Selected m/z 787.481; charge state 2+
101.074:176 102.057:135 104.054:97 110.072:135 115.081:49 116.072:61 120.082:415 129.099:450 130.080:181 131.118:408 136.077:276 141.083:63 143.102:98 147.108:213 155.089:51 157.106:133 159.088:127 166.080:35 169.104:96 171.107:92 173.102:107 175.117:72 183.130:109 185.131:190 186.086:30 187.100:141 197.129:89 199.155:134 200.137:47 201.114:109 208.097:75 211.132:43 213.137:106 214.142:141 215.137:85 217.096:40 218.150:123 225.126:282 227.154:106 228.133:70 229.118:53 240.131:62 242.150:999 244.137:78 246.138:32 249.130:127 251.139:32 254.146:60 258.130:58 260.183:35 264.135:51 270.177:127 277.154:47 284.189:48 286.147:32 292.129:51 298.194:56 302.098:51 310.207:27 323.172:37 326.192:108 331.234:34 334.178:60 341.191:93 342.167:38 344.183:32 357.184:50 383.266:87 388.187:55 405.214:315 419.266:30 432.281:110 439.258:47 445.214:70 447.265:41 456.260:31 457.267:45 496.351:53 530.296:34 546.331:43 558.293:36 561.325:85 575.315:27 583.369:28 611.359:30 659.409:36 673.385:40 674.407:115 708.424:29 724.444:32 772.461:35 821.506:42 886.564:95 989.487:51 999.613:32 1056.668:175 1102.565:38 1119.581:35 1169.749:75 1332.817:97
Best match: IQYLGLVLLETIAK
Assignment confidence: 99%
PTMs: none
Formula: C75H128N16O20
Intensity explained: 33%
Bonds covered: 10 of 13
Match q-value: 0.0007
Order taken from the database: I1-Q2, V7-L8, A13-K14
Peak identities:
102.06 immonium E
136.08 immonium Y
218.15 y2
225.13 b2-NH3
242.15 b2
331.23 y3
334.18 internal-YLG
344.18 internal-LET
383.27 internal-LGLV
388.19 b3-NH3
405.21 b3
432.28 y4
457.27 internal-LLET
558.29 b5-NH3
561.33 y5
575.32 b5
674.41 y6
886.56 y8
1056.67 y10
1169.75 y11
1332.82 y12

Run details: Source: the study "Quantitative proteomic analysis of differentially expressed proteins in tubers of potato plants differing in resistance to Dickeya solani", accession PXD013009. Material from Solanum tuberosum was analysed. The sample: material: tuber tissue. The digestion used trypsin. Source instrument: Q Exactive.